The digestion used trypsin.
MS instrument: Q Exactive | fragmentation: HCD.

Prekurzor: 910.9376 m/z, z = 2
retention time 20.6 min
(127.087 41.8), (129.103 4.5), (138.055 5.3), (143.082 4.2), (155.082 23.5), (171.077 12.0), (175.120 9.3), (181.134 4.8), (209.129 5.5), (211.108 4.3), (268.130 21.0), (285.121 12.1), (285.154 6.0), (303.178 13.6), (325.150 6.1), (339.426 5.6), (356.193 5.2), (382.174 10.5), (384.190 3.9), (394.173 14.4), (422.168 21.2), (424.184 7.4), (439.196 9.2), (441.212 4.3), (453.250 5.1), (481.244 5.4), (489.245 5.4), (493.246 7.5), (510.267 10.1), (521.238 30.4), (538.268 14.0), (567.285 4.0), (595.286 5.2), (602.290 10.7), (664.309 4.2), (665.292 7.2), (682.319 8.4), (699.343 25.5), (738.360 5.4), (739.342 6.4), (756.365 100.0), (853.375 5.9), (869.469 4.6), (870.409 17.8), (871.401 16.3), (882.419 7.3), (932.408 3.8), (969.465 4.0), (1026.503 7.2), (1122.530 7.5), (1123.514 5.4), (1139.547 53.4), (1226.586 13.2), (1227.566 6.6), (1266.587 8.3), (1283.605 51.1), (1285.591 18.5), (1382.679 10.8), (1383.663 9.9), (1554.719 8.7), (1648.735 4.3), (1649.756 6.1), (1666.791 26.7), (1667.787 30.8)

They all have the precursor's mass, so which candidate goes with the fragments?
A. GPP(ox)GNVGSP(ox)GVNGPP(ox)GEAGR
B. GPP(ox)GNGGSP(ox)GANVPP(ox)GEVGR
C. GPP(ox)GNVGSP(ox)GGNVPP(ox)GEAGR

GPP(ox)GNVGSP(ox)GVNGPP(ox)GEAGR, listed as A.

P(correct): 0.90
What each peak is: a2 127.087, int P(ox)G-CO 143.082, b2 155.082, int P(ox)G 171.077, y1 175.120, int PP(ox) 211.108, b3 268.130, int P(ox)GN 285.121, y3 303.178, b4 325.150, int PP(ox)GN 382.174, int P(ox)GNV 384.190, b5-NH3 422.168, b5 439.196, int P(ox)GNVG 441.212, int PP(ox)GNV 481.244, y5 489.245, a6 510.267, b6-NH3 521.238, b6 538.268, b7 595.286, y6 602.290, b8-H2O 664.309, b8-NH3 665.292, b8 682.319, y7 699.343, y8-H2O 738.360, y8-NH3 739.342, y8 756.365, y9-NH3 853.375, y9 870.409, y19^2 882.419, y10 969.465, y11 1026.503, b13 1122.530, y12 1139.547, y13 1226.586, y14-NH3 1266.587, y14 1283.605, y15 1382.679, y18-NH3 1649.756, y18 1666.791, y18+i 1667.787